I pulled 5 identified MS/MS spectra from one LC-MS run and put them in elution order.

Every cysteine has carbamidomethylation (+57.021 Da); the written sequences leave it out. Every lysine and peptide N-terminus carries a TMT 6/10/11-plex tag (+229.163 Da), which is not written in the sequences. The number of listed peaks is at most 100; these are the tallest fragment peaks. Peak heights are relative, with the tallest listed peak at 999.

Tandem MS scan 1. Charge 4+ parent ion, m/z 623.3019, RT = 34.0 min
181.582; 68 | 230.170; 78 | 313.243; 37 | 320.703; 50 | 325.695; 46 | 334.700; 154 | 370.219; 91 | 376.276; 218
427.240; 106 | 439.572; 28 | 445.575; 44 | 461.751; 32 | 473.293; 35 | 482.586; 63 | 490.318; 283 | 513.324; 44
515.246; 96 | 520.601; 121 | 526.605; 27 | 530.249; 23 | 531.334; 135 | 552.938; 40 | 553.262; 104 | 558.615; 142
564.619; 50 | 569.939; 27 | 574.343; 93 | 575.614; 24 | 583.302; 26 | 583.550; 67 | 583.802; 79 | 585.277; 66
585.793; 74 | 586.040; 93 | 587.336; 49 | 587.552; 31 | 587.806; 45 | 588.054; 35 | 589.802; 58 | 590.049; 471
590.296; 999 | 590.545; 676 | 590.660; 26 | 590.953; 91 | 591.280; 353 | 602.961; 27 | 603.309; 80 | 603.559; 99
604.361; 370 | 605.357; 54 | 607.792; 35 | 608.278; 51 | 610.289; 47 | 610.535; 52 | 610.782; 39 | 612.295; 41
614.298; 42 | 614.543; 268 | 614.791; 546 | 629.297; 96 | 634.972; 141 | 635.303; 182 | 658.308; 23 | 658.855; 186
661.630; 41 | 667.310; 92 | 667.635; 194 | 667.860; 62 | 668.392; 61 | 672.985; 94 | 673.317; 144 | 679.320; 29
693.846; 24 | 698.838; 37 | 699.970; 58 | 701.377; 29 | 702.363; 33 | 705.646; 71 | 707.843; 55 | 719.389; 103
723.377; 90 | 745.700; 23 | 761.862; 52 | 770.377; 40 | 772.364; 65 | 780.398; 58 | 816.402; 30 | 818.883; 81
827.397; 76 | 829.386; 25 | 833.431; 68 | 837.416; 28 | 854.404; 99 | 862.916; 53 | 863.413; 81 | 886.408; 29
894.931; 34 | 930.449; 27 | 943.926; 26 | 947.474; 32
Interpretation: SLTHANS(+79.97)RTHENNDNNK (probable) or SLTHANSRT(+79.97)HENNDNNK (unlikely)
Formula: C92[13C]8H163N32[15N]2O38P | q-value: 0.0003 | Precursor neutral mass: 2489.178 Da | Order taken from the database: S1-T3, S7-H10
What each peak is for the leading candidate: [(230.170, "cleaved tag"), (325.695, "b4-H2O^2"), (334.700, "b4^2"), (370.219, "b5^2"), (376.276, "y1"), (427.240, "b6^2"), (461.751, "b7-H3PO4^2"), (473.293, "y2-NH3"), (490.318, "y2"), (513.324, "b3-H2O"), (515.246, "b11^3"), (530.249, "y7-NH3^2"), (531.334, "b3"), (553.262, "b12^3"), (587.336, "y3-NH3"), (591.280, "b13^3"), (604.361, "y3"), (608.278, "y13^3"), (658.855, "b10-H3PO4^2"), (667.635, "b15^3"), (668.392, "b4"), (698.838, "b10-H2O^2"), (701.377, "y4-H2O"), (702.363, "y4-NH3"), (705.646, "b16^3"), (707.843, "b10^2"), (719.389, "y4"), (723.377, "b11-H3PO4^2"), (770.377, "y11-H3PO4^2"), (772.364, "b11^2"), (780.398, "b12-H3PO4^2"), (816.402, "y5-NH3"), (827.397, "y12-H3PO4^2"), (829.386, "b12^2"), (833.431, "y5"), (837.416, "b13-H3PO4^2"), (862.916, "y13-H3PO4^2"), (863.413, "y13-H3PO4^2 M+1"), (886.408, "b13^2"), (894.931, "b14-H3PO4^2"), (930.449, "y6-NH3"), (943.926, "b14^2"), (947.474, "y6")]

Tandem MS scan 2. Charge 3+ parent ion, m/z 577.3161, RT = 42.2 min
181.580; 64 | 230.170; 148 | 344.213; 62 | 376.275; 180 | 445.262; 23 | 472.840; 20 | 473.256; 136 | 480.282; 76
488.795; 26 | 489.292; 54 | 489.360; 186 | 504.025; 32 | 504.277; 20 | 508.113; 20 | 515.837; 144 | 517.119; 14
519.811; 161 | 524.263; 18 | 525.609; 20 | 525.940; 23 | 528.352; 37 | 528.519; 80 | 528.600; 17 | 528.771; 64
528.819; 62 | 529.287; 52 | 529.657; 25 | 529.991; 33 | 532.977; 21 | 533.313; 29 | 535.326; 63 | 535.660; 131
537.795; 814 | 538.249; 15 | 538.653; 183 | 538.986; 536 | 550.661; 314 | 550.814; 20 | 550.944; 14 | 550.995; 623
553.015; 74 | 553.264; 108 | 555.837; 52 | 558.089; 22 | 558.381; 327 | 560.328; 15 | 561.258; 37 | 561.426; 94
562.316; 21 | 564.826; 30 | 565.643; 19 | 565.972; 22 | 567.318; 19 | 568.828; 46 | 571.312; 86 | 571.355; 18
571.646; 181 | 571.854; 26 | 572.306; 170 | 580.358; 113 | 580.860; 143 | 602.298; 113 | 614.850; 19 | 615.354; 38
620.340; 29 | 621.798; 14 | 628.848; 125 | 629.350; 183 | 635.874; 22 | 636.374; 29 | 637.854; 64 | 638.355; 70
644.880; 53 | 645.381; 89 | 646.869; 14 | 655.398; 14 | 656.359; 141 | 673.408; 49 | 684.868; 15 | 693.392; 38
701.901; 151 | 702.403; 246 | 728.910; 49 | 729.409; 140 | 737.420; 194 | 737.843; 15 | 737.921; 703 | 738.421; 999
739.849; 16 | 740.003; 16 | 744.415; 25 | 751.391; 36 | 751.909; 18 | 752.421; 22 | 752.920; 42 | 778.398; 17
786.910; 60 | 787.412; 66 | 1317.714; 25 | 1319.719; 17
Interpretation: NEEKDS(+79.97)IK (confident)
Formula: C63[13C]12H128N14[15N]3O26P | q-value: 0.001 | Precursor neutral mass: 1728.926 Da | Order taken from the database: none
What each peak is: [(230.170, "cleaved tag"), (344.213, "b1"), (376.275, "y1"), (445.262, "a2"), (473.256, "b2"), (480.282, "b4^2"), (489.360, "y2"), (515.837, "y5-H3PO4^2"), (529.287, "b5-NH3^2"), (537.795, "b5^2"), (558.381, "y3-H3PO4"), (564.826, "y5^2"), (571.312, "p-H2O^3"), (571.646, "p-NH3^3"), (572.306, "b6-H3PO4^2"), (580.358, "y6-H3PO4^2"), (580.860, "y6-H3PO4^2 M+1"), (602.298, "b3"), (620.340, "y6-H2O^2"), (628.848, "b7-H3PO4^2"), (629.350, "y6^2"), (644.880, "y7-H3PO4^2"), (656.359, "y3"), (673.408, "y4-H3PO4"), (684.868, "y7-H2O^2")]

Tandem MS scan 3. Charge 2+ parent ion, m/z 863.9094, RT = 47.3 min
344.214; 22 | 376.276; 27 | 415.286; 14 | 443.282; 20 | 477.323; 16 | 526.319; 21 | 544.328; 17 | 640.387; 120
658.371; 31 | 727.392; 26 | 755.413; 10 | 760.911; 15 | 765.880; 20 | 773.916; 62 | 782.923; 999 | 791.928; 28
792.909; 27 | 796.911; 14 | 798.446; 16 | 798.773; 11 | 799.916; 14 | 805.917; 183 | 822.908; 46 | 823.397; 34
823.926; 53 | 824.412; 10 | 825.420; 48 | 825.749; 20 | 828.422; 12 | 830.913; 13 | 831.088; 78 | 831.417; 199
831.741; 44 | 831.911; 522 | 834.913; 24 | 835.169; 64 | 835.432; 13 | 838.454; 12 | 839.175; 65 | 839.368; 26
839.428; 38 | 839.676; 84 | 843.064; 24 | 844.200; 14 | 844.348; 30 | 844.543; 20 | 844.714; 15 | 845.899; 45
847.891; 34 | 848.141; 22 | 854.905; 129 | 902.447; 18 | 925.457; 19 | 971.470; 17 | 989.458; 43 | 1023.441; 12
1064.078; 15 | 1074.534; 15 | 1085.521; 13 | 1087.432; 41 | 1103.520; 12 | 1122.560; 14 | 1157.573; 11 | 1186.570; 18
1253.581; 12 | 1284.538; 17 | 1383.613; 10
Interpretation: NVTNS(+79.97)M(+15.99)DYTK (confident)
Formula: C64[13C]8H118N15[15N]2O27PS | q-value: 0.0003 | Precursor neutral mass: 1725.804 Da | Order taken from the database: none
What each peak is: [(344.214, "b1"), (376.276, "y1"), (415.286, "a2"), (443.282, "b2"), (477.323, "y2"), (526.319, "b3-H2O"), (544.328, "b3"), (640.387, "y3"), (658.371, "b4"), (727.392, "b5-H3PO4"), (755.413, "y4"), (831.911, "p-CH4SO^2"), (838.454, "y5-CH4SO"), (854.905, "p-H2O^2"), (902.447, "y5"), (971.470, "y6-H3PO4"), (989.458, "b7-H3PO4"), (1023.441, "b7-CH4SO"), (1085.521, "y7-H3PO4"), (1087.432, "b7"), (1186.570, "y8-H3PO4"), (1284.538, "y8"), (1383.613, "y9")]

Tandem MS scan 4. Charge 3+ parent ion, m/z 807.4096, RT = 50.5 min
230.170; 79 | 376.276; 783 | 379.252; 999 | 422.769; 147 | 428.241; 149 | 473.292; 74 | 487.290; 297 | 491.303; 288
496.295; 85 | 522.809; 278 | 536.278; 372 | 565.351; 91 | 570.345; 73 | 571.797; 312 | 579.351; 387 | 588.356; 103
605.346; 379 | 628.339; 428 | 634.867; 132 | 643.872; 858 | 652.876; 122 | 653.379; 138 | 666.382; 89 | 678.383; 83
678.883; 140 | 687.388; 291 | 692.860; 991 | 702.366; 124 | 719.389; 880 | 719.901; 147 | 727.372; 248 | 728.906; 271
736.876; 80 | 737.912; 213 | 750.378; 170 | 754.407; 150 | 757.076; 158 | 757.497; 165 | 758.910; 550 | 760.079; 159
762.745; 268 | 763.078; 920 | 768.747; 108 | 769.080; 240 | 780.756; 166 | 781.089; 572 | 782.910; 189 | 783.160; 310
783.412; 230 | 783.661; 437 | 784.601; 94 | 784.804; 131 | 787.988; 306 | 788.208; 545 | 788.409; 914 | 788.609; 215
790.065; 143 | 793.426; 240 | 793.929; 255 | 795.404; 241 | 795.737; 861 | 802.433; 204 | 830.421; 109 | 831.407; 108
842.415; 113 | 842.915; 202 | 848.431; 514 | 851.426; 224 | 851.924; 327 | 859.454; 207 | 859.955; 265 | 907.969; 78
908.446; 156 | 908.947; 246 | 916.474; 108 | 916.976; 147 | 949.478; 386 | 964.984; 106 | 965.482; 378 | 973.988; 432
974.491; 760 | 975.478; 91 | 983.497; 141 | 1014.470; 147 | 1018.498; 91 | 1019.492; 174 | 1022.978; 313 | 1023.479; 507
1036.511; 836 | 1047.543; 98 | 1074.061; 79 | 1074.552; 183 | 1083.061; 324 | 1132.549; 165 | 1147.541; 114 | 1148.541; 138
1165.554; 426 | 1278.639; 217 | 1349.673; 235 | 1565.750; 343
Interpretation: S(+79.97)KTSEALESTENNDK (probable) or SKT(+79.97)SEALESTENNDK (unlikely)
Formula: C89[13C]12H170N22[15N]3O40P | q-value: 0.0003 | Precursor neutral mass: 2419.207 Da | Order taken from the database: S1-T3, S4-E5
What each peak is for the leading candidate: [(230.170, "cleaved tag"), (376.276, "y1"), (379.252, "b3-H3PO4^2"), (422.769, "b4-H3PO4^2"), (428.241, "b3^2"), (473.292, "y2-H2O"), (487.290, "b5-H3PO4^2"), (491.303, "y2"), (522.809, "b6-H3PO4^2"), (536.278, "b5^2"), (571.797, "b6^2"), (579.351, "b7-H3PO4^2"), (605.346, "y3"), (628.339, "b7^2"), (643.872, "b8-H3PO4^2"), (687.388, "b9-H3PO4^2"), (692.860, "b8^2"), (702.366, "y4-NH3"), (719.389, "y4"), (727.372, "b9-H2O^2"), (737.912, "b10-H3PO4^2"), (757.497, "b3-H3PO4"), (802.433, "b11-H3PO4^2"), (830.421, "y5-H2O"), (831.407, "y5-NH3"), (842.415, "b11-H2O^2"), (842.915, "b11-NH3^2"), (848.431, "y5"), (851.426, "b11^2"), (851.924, "b11^2 M+1"), (859.454, "b12-H3PO4^2"), (859.955, "b12-H3PO4^2 M+1"), (908.446, "b12^2"), (908.947, "b12^2 M+1"), (916.474, "b13-H3PO4^2"), (916.976, "b13-H3PO4^2 M+1"), (949.478, "y6"), (973.988, "b14-H3PO4^2"), (974.491, "b14-H3PO4^2 M+1"), (1014.470, "b14-NH3^2"), (1018.498, "y7-H2O"), (1019.492, "y7-NH3"), (1022.978, "b14^2"), (1023.479, "b14^2 M+1"), (1036.511, "y7"), (1147.541, "y8-H2O"), (1148.541, "y8-H2O M+1"), (1165.554, "y8"), (1278.639, "y9"), (1349.673, "y10"), (1565.750, "y12")]

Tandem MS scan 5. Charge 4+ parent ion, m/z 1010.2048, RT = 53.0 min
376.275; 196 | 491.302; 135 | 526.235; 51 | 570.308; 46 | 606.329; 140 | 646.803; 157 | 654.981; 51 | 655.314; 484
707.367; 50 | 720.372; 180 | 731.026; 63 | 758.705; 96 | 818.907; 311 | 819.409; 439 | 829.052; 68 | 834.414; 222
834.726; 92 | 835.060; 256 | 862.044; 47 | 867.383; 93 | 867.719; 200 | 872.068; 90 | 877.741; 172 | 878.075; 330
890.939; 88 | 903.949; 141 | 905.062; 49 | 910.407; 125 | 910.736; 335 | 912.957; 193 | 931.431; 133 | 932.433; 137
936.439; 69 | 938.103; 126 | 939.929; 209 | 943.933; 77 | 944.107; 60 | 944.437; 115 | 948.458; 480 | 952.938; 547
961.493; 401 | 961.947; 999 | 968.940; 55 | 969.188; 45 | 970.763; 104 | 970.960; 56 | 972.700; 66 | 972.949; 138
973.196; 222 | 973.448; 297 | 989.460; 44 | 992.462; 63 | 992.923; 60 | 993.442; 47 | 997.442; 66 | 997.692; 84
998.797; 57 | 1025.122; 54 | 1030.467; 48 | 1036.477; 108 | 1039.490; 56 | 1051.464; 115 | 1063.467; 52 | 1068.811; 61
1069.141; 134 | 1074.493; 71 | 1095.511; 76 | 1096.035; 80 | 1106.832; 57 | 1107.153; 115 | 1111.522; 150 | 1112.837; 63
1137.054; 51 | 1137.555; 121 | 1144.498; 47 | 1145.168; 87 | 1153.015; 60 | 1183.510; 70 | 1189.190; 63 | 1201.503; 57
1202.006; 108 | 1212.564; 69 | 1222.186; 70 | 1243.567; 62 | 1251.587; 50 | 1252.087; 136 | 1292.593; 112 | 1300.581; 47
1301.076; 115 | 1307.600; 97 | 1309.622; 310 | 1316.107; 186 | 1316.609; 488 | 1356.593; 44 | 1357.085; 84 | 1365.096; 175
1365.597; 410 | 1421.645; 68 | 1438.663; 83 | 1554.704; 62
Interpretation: NPEHNDDNNKPNDNLT(+79.97)NDEPTYNNNDDK (confident)
Formula: C154[13C]12H253N45[15N]3O67P | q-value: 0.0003 | Precursor neutral mass: 4036.790 Da | Order taken from the database: N1-E3, N5-D6, N8-K10, P11-D13, N14-D18
What each peak is: [(376.275, "y1"), (491.302, "y2"), (526.235, "b7^2"), (570.308, "b3"), (606.329, "y3"), (646.803, "y9-NH3^2"), (654.981, "b13^3"), (655.314, "y9^2"), (707.367, "b4"), (720.372, "y4"), (818.907, "b10^2"), (819.409, "b10^2 M+1"), (834.414, "y5"), (867.383, "b18^3"), (867.719, "b18^3 M+1"), (910.407, "b19^3"), (910.736, "b19^3 M+1"), (931.431, "y6-NH3"), (932.433, "y14-H3PO4^2"), (936.439, "b6"), (948.458, "y6"), (973.448, "b13-NH3^2"), (989.460, "y15-H3PO4^2"), (1051.464, "b7"), (1068.811, "b23^3"), (1069.141, "b23^3 M+1"), (1111.522, "y7"), (1137.054, "b16-H3PO4^2"), (1137.555, "b16-H3PO4^2 M+1"), (1201.503, "y18^2"), (1202.006, "y18^2 M+1"), (1212.564, "y8"), (1251.587, "b18-H3PO4^2"), (1252.087, "b18-H3PO4^2 M+1"), (1292.593, "y9-NH3"), (1300.581, "b18^2"), (1301.076, "b18^2 M+1"), (1309.622, "y9"), (1316.107, "b19-H3PO4^2"), (1316.609, "b19-H3PO4^2 M+1"), (1356.593, "b19-NH3^2"), (1357.085, "b19-NH3^2 M+1"), (1365.096, "b19^2"), (1365.597, "b19^2 M+1"), (1421.645, "y10-NH3"), (1438.663, "y10")]

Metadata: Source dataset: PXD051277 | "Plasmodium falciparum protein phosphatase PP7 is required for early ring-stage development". The sample was taken from Plasmodium falciparum 3D7. The study examines the role of the calcium-dependent phosphatase PP7 in asexual blood-stage Plasmodium falciparum using a rapamycin-inducible DiCre gene disruption line. Schizonts from vehicle (DMSO) and rapamycin-treated PP7-HA:loxP parasites (five replicates each) were pooled into one TMT10plex set for phosphoproteomics, so each run mixes both conditions. Saponin-lysed schizont pellets, urea lysis, LysC/trypsin digestion, TMT10plex labelling and pooling, SMOAC (TiO2 then Fe-NTA) phosphopeptide enrichment, basic reversed-phase fractionation; Orbitrap Eclipse with HCD MS2 or SPS-MS3 acquisition. The sample: strain: 3D7 DiCre PP7-HA:loxP; material: schizonts (saponin-lysed parasite pellet); medium: RPMI 1640 with Albumax II in human erythrocytes; extract: SMOAC phosphopeptide enrichment, basic reversed-phase fractionation; tmt channels: vehicle (DMSO) vs rapamycin-induced PP7 disruption, 5 each; fraction: fraction 4. The proteins had been digested by trypsin. Data were collected with CID fragmentation on Orbitrap Eclipse.